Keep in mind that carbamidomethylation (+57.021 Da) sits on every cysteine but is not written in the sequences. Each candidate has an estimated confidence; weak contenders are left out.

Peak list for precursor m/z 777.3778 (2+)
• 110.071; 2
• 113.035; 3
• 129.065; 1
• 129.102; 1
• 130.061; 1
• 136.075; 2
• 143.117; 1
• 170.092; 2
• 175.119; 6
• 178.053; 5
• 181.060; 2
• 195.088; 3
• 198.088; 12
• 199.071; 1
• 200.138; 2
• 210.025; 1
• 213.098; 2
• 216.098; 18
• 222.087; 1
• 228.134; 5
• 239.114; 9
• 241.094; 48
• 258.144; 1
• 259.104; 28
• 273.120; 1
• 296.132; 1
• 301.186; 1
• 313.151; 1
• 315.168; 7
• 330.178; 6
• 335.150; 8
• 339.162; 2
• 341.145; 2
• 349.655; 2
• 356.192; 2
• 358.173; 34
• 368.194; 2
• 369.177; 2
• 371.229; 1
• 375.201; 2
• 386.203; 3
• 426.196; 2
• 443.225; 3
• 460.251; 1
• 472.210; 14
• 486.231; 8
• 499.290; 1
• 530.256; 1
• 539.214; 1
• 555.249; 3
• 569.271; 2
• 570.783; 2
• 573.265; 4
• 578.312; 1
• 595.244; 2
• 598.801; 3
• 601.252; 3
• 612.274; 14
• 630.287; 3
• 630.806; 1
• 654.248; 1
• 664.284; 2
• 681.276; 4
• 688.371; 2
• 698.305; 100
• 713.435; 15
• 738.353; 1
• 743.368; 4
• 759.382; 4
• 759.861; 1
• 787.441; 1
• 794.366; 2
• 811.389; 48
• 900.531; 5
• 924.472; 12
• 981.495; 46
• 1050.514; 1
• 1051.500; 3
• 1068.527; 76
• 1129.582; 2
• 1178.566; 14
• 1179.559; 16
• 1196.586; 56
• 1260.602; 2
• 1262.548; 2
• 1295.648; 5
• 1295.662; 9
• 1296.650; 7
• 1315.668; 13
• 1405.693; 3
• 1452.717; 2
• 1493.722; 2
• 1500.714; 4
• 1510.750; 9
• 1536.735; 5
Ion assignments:
| m/z | ion |
|---|---|
| 110.071 | H immonium |
| 175.119 | y1 |
| 198.088 | int. QS-18 |
| 200.138 | int. QV-28 |
| 216.098 | int. QS |
| 228.134 | int. QV |
| 241.094 | b2-18 |
| 258.144 | int. SGI |
| 259.104 | b2 |
| 273.120 | int. QSG |
| 315.168 | int. VQS |
| 330.178 | a3 |
| 335.150 | y2 |
| 341.145 | b3-17 |
| 356.192 | int. QVQ |
| 358.173 | b3 |
| 371.229 | int. SGIL |
| 386.203 | int. QSGI |
| 443.225 | int. QVQS |
| 472.210 | y3 |
| 486.231 | b4 |
| 555.249 | b5-18 |
| 573.265 | b5 |
| 598.801 | y10^2 |
| 601.252 | y4 |
| 612.274 | b6-18 |
| 630.287 | b6 |
| 681.276 | y5-17 |
| 698.305 | y5 |
| 743.368 | b7 |
| 794.366 | y6-17 |
| 811.389 | y6 |
| 924.472 | y7 |
| 981.495 | y8 |
| 1050.514 | y9-18 |
| 1051.500 | y9-17 |
| 1068.527 | y9 |
| 1178.566 | y10-18 |
| 1179.559 | y10-17 |
| 1196.586 | y10 |
| 1295.648 | y11 |
| 1296.650 | y11 iso1 |
| 1405.693 | y12-18 |
Proposed sequence: [+43.0058]-SQVQSGILPEHCR [probable, 90%]
Chemical formula: C63H104N22O22S
Monoisotopic mass: 1552.7416 Da
Mass error: -0.4 ppm
Intensity explained: 81%
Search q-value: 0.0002
Order not fixed by the main ion series: S1-Q2

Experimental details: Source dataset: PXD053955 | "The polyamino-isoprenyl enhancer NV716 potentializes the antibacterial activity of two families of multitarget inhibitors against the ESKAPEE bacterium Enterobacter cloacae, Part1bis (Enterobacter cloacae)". The sample analysed here came from Enterobacter cloacae. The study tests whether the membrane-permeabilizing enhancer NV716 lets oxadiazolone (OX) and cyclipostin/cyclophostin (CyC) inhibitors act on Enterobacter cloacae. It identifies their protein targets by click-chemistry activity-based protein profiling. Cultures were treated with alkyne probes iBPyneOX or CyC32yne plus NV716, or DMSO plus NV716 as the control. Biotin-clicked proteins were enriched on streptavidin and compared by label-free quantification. Sample conditions: strain: ATCC 23355; material: cell lysate; extract: streptavidin enrichment of click-labelled proteins. Proteins were cut into peptides with trypsin. These spectra were measured on Q Exactive Plus. Charge deconvolution was applied to those fragments whose charge was readable.